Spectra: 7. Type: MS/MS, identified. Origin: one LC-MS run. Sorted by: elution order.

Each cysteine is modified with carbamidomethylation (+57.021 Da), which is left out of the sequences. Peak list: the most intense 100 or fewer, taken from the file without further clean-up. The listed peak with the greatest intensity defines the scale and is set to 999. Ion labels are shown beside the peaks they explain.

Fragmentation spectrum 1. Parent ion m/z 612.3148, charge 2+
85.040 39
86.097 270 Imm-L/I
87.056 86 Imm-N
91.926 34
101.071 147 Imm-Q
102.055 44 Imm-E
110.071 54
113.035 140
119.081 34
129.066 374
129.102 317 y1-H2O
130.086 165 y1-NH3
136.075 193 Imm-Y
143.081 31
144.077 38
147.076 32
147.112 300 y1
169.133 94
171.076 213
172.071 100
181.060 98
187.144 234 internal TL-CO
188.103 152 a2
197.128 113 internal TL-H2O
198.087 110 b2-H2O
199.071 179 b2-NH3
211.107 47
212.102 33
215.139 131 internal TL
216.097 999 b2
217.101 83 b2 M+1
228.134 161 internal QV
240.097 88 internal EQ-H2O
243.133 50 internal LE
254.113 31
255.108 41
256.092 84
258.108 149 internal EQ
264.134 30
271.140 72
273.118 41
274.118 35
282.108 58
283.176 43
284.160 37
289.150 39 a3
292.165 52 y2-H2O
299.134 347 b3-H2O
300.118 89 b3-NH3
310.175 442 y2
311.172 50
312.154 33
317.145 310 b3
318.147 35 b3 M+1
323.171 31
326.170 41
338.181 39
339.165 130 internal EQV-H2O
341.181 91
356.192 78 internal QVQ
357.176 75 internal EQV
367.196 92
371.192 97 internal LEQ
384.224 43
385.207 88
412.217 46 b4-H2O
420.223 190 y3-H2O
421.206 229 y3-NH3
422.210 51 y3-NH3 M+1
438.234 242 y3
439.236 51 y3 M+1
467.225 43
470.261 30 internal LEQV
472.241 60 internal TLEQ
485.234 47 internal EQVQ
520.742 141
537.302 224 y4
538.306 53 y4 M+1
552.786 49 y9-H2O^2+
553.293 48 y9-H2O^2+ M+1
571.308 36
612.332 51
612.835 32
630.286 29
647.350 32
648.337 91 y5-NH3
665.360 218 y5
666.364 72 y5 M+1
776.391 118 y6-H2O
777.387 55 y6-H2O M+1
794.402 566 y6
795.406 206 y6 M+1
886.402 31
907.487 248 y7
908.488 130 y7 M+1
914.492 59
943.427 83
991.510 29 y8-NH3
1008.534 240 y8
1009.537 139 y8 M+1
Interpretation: TNTLEQVQYK
Estimated confidence: high
Precursor mass error: -3.5 ppm
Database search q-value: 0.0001

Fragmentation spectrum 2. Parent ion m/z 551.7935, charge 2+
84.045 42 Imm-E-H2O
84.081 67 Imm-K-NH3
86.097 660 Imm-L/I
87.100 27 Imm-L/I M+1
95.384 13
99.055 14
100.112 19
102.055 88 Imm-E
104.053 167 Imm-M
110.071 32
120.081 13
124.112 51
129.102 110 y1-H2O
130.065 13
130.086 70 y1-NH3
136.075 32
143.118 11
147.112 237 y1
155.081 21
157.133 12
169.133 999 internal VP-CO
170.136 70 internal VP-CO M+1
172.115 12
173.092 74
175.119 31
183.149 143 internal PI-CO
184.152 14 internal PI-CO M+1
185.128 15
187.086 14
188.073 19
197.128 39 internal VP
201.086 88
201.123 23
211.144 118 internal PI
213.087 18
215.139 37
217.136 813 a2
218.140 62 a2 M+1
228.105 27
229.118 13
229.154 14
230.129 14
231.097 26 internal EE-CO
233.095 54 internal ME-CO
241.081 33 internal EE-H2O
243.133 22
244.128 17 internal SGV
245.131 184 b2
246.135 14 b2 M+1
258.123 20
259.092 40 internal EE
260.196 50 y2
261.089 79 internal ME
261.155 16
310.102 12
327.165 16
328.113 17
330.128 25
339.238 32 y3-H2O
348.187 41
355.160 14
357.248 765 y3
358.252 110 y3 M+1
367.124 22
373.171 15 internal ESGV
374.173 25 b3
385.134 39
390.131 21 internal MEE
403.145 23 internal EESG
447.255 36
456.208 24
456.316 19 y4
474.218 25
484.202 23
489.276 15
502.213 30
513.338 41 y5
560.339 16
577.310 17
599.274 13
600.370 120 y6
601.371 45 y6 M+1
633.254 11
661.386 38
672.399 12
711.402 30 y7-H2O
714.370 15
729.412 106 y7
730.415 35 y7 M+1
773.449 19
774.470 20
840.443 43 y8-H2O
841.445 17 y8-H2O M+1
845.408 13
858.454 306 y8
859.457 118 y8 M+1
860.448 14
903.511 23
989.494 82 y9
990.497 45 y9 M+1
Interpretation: LMEESGVPIK
Estimated confidence: high
Precursor mass error: -1.4 ppm
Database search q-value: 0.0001

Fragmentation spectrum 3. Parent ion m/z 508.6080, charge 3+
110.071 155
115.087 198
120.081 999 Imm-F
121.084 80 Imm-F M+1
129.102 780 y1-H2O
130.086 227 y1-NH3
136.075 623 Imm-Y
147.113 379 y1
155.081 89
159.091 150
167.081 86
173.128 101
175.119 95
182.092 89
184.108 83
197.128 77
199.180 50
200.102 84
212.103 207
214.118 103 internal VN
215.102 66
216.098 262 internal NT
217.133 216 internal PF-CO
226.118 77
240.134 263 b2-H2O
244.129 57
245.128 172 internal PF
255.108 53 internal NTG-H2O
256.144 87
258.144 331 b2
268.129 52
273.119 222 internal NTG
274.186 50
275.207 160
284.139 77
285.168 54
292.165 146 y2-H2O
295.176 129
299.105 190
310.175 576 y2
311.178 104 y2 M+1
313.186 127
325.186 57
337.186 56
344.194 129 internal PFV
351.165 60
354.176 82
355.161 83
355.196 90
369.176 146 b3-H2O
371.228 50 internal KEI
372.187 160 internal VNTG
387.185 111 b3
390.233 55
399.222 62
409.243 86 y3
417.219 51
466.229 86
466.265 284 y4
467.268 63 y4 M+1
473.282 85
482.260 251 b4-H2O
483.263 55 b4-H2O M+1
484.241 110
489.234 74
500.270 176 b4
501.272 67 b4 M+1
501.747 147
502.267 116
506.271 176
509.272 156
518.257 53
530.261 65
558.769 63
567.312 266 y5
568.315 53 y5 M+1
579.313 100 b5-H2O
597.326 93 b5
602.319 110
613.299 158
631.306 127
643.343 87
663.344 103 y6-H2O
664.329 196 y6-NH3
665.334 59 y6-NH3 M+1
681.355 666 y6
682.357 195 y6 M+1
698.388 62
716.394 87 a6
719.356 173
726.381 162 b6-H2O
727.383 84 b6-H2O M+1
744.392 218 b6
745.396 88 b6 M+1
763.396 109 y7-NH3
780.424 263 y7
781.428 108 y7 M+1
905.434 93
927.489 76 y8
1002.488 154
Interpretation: EKEIPFVNTGVYK
Estimated confidence: high
Precursor mass error: -0.6 ppm
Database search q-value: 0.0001

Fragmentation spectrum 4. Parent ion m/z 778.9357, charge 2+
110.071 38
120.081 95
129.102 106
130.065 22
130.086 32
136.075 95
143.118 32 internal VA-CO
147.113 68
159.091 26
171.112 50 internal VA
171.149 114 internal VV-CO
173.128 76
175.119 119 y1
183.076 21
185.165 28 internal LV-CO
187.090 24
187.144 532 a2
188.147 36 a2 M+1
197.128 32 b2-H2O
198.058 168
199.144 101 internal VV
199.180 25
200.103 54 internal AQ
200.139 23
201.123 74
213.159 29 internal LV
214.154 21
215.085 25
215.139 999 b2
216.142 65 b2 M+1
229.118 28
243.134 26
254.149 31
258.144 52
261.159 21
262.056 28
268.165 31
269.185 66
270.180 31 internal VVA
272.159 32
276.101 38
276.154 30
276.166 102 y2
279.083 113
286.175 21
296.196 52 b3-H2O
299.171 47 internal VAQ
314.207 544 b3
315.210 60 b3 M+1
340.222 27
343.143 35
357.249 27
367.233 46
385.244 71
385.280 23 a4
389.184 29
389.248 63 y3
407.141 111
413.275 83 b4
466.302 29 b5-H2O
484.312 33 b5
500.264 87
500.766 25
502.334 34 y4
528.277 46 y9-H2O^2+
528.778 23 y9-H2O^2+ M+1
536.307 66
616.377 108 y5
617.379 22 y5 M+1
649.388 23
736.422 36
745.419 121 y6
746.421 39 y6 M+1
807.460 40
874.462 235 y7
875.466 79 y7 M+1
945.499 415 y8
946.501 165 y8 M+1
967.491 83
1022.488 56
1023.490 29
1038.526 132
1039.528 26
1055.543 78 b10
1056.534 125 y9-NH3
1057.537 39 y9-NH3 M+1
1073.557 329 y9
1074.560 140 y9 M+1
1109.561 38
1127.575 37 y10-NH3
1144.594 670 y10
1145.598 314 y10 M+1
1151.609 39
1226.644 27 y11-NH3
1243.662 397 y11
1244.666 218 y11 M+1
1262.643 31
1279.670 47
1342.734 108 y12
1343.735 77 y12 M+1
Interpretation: TLVVAQAEENLLTR
Estimated confidence: high
Precursor mass error: -0.1 ppm
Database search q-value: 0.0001

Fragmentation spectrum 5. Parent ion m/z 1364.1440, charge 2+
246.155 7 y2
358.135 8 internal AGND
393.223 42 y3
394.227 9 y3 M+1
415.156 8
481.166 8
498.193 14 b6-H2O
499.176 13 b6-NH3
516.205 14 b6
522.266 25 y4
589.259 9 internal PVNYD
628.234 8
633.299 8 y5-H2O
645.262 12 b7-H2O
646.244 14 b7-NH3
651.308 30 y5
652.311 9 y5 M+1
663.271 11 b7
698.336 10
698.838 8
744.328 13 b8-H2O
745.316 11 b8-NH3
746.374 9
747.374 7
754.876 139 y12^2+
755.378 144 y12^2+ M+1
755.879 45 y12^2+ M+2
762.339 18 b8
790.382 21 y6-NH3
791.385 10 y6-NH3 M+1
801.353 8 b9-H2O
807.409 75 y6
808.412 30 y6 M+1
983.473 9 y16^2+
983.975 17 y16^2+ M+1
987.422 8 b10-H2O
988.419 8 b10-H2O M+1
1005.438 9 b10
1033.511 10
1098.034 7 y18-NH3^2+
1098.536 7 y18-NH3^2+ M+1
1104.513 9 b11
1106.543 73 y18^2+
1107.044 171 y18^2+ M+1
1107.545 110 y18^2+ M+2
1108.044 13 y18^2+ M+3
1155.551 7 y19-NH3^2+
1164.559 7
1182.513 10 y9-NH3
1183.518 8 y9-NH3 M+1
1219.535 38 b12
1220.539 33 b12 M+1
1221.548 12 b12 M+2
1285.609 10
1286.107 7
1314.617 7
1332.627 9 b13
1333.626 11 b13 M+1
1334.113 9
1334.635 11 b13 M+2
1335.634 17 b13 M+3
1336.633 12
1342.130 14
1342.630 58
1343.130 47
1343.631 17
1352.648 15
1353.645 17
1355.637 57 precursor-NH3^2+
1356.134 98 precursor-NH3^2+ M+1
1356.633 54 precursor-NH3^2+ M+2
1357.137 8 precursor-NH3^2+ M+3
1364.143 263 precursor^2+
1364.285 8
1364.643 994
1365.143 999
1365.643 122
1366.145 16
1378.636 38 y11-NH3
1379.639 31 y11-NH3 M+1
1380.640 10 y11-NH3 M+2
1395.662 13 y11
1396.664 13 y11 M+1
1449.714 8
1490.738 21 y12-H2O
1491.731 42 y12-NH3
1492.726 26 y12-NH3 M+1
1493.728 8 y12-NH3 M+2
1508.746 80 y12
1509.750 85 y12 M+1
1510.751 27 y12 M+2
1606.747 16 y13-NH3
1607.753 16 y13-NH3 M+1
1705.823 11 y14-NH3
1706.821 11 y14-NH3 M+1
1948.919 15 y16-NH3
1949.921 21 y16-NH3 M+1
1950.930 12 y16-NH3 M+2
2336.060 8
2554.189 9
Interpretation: TGAGNDFVGWVDLPVNYDREEFAR
Estimated confidence: high
Precursor mass error: +0.3 ppm
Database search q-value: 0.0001

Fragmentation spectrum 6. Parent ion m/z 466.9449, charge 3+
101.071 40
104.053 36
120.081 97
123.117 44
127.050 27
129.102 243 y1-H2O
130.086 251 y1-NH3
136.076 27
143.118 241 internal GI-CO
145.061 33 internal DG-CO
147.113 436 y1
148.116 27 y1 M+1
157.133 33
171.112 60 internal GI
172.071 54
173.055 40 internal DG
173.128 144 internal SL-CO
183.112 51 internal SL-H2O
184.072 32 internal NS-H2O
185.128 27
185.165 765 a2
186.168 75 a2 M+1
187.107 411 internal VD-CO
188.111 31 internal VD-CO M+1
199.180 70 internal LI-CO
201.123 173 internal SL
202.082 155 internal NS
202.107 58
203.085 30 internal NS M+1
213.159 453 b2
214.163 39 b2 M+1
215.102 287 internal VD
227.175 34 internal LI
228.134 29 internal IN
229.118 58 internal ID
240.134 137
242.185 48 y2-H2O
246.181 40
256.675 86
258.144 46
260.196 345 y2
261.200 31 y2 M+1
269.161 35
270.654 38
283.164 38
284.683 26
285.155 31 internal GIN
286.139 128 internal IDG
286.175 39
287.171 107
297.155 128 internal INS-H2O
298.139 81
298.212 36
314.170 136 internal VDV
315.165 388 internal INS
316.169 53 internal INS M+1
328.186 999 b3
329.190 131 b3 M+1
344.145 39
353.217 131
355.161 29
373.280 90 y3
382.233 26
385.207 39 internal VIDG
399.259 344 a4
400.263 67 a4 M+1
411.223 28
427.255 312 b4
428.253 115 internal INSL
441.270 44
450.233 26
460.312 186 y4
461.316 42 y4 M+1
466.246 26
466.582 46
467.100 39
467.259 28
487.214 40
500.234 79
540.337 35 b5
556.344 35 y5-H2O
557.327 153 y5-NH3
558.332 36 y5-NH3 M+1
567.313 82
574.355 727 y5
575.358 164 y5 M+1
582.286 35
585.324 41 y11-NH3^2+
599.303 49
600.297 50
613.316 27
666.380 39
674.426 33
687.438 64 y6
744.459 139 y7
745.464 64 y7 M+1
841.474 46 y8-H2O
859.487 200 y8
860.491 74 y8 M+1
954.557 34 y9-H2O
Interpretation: IVDVIDGINSLIK
Estimated confidence: high
Precursor mass error: -0.1 ppm
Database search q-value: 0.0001

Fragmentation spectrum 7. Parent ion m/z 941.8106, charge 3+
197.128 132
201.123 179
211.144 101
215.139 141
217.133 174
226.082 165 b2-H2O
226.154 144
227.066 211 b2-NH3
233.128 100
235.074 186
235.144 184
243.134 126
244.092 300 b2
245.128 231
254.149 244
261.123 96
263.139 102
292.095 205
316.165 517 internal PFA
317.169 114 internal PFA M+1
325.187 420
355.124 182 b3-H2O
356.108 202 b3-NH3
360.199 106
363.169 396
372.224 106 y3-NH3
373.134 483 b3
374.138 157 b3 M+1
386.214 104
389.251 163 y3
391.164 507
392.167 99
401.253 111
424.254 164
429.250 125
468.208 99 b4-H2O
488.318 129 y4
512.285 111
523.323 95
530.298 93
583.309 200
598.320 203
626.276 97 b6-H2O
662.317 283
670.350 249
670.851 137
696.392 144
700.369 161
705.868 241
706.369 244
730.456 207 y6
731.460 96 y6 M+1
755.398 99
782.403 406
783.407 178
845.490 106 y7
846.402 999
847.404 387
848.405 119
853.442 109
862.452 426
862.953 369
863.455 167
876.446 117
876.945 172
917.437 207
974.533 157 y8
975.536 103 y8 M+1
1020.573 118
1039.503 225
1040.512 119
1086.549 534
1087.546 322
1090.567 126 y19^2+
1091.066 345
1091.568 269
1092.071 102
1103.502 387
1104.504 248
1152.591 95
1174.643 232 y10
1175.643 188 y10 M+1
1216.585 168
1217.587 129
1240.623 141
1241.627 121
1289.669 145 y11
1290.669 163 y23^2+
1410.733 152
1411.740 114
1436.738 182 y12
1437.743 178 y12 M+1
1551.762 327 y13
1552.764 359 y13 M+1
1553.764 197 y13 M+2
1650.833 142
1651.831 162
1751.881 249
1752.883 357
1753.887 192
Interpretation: QDEIGTPFAVTIDFDSLEDNKVTIR
Estimated confidence: high
Precursor mass error: +4.4 ppm
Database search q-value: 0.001

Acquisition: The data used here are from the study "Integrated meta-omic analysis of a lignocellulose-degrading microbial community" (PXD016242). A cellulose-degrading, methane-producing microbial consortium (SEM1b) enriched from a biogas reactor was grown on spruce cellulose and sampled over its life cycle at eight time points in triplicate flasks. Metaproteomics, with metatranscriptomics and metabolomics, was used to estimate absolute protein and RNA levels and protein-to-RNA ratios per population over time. Sample details: organism: SEM1b microbial consortium (Ruminiclostridium thermocellum, Coprothermobacter proteolyticus, Methanothermobacter thermautotrophicus and others); material: cells from culture; medium: spruce cellulose medium; time: 18 h. Cleaved with trypsin. The spectra come from Q Exactive, and fragmentation was by HCD.